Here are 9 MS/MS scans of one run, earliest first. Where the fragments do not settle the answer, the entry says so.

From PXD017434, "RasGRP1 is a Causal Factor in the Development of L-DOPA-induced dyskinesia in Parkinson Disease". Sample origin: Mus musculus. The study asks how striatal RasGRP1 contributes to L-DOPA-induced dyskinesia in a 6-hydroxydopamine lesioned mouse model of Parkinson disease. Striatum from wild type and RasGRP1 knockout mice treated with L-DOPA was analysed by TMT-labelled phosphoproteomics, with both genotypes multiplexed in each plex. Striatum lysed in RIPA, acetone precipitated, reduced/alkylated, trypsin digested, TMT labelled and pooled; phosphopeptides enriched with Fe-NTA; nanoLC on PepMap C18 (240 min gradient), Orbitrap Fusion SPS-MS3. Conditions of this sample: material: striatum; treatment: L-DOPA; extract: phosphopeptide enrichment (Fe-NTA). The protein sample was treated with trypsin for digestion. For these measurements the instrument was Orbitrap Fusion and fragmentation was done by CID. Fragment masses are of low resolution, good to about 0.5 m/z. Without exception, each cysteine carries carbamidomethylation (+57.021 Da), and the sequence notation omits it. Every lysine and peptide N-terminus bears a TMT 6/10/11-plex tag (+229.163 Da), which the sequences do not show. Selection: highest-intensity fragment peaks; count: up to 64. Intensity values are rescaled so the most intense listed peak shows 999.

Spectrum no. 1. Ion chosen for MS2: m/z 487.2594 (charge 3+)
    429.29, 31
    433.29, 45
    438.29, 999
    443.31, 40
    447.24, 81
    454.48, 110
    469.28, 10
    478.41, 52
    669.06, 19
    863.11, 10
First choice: no reliable match
Measured neutral mass: 1458.756 Da

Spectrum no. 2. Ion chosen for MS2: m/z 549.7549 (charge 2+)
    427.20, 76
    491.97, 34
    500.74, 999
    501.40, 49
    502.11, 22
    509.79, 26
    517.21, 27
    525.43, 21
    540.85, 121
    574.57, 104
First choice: unidentified
Measured neutral mass: 1097.495 Da

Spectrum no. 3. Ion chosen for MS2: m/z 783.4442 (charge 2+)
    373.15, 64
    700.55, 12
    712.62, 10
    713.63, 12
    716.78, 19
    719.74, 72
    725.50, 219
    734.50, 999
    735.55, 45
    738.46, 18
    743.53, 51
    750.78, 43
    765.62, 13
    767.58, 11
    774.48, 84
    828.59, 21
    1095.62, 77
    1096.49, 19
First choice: LKQPST[+79.9663]PTR (50%); LKQPS[+79.9663]TPTR (10%)
Measured neutral mass: 1564.874 Da
Annotated peaks (best match): y3 373.15; b2 700.55; parent-H3PO4(2+) 734.50; parent-H2O(2+) 774.48; b3 828.59; b6-H3PO4 1095.62; b6-H3PO4 isotope 1096.49

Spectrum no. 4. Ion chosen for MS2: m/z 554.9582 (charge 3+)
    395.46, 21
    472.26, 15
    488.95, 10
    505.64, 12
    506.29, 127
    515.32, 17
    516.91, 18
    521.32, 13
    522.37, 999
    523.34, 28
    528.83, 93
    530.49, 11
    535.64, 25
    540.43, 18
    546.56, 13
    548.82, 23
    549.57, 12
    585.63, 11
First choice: unknown
Measured neutral mass: 1661.853 Da

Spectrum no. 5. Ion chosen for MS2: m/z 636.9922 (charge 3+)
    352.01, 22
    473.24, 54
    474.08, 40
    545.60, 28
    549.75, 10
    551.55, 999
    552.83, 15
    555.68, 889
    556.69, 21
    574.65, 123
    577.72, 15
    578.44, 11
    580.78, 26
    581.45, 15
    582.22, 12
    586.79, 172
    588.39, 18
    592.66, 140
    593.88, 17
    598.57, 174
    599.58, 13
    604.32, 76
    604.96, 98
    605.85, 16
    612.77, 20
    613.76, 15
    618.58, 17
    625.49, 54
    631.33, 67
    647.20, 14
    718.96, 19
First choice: unidentified
Measured neutral mass: 1907.955 Da

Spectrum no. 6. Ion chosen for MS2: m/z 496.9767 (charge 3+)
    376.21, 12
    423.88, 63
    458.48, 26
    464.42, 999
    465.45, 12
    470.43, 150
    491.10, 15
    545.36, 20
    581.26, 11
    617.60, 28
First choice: not identified
Measured neutral mass: 1487.908 Da

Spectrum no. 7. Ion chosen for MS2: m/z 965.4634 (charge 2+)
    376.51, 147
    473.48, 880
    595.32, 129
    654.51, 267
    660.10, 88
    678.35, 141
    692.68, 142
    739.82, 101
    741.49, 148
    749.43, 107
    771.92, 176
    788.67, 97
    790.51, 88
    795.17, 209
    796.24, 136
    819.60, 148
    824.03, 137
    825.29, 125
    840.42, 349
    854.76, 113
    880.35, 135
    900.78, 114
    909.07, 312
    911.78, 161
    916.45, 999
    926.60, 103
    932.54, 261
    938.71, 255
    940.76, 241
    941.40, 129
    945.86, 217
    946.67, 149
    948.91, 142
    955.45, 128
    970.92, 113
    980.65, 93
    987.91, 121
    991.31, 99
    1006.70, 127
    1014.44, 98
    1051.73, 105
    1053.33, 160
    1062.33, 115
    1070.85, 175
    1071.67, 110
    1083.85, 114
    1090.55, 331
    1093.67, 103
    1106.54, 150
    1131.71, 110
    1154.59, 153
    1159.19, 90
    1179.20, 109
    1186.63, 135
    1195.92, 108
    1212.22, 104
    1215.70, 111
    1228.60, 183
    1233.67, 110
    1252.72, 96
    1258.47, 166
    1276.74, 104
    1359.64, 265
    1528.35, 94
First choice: no confident match
Measured neutral mass: 1928.912 Da

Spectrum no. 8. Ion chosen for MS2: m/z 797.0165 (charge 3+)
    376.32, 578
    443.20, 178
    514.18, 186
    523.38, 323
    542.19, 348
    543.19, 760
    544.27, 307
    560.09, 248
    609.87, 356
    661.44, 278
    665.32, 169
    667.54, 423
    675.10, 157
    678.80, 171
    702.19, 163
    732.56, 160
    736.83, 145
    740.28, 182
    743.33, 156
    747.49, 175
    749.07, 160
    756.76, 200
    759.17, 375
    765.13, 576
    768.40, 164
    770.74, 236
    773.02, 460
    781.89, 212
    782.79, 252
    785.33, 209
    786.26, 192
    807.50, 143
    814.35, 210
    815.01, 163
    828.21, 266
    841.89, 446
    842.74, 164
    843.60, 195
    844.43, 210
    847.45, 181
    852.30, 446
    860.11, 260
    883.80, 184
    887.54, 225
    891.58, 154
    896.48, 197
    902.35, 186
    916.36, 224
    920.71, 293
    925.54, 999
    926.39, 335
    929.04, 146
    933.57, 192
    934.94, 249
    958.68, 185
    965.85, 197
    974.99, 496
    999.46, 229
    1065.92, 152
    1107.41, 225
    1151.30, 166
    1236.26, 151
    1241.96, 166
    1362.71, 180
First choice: unassigned
Measured neutral mass: 2388.028 Da

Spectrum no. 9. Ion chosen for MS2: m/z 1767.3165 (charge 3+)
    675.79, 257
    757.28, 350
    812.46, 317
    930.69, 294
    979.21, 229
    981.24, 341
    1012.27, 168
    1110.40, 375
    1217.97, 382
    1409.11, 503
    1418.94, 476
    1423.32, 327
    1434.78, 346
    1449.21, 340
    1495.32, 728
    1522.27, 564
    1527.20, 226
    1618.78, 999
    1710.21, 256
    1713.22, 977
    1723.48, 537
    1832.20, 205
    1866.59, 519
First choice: no confident match
Measured neutral mass: 5298.928 Da